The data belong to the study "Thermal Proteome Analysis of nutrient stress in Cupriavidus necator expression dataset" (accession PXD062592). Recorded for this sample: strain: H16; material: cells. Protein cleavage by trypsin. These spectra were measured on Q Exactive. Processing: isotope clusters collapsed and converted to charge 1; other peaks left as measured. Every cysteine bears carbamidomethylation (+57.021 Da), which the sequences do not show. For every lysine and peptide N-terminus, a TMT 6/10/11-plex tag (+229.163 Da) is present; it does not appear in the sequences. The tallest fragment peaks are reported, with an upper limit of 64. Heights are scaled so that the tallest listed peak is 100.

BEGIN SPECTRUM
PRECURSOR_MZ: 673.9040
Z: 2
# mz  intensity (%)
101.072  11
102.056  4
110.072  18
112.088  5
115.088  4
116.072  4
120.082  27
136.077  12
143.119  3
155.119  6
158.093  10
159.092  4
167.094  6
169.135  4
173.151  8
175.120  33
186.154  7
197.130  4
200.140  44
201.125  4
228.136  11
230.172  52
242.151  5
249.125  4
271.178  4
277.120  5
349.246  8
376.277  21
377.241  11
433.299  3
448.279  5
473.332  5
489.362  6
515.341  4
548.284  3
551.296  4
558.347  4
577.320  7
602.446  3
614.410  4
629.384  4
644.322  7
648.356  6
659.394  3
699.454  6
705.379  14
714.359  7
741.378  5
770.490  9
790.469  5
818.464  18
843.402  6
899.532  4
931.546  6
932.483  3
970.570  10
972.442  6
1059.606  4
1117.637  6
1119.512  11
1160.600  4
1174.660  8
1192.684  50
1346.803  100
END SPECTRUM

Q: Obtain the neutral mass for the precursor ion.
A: 1345.793 Da, the result of (m/z minus 1.00728) times 2.

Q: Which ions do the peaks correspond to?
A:
- 175.120: y(1)+ +R
- 699.454: y(6)+
- 770.490: y(7)+ +A
- 899.532: y(8)+ +E
- 970.570: y(9)+ +A
- 377.241: b(1)+ +F
- 448.279: b(2)+ +A
- 577.320: b(3)+ +E
- 648.356: b(4)+ +A
- 705.379: b(5)+ +G
- 818.464: b(6)+ +L
- 931.546: b(7)+ +I
- 1059.606: b(8)+ +Q
- 158.093: y(1)-NH3+
- 271.178: y(2)-NH3+
- 349.246: a(1)+
- 790.469: a(6)+
- 1346.803: precursor+
- 242.151: int. AGL
- 101.072: imm. Q
- 102.056: imm. E
- 112.088: imm. R-NH3
- 120.082: imm. F
- 230.172: whole tag

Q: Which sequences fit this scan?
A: FAEAGLIQIR
Match probability: 0.99

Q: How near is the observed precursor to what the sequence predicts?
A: The m/z should be 673.9033 in theory, so the error is +1.0 ppm.